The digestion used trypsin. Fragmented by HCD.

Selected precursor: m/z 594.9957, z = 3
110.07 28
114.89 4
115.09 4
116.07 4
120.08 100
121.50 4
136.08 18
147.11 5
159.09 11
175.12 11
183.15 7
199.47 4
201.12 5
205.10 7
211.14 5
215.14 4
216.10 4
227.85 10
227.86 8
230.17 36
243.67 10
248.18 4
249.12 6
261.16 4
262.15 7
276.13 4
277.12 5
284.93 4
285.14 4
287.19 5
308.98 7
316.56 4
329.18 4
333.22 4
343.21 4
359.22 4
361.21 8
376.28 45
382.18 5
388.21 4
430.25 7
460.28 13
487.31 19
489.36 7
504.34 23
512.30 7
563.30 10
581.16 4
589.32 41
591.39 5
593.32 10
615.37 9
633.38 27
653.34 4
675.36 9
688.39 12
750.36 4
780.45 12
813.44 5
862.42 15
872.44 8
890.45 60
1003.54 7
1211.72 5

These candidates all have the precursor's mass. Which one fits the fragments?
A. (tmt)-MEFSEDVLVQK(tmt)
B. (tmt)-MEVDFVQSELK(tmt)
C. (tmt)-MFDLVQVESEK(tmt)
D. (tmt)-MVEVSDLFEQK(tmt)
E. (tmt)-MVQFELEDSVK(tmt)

The answer is D. Ion matches (b and y): 3 for A, 4 for B, 2 for C, 10 for D and 3 for E.

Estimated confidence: firm
Marked peaks: 376.28: y(1)+, 504.34: y(2)+, 633.38: y(3)+, 780.45: y(4)+, 361.21: b(1)+, 460.28: b(2)+, 589.32: b(3)+, 688.39: b(4)+, 890.45: b(6)+, 1003.54: b(7)+, 487.31: y(2)-NH3+, 615.37: y(3)-H2O+, 872.44: b(6)-H2O+, 333.22: a(1)+, 249.12: internal FE-CO, 261.16: internal LF, 277.12: internal FE, 120.08: immonium F, 230.17: intact tag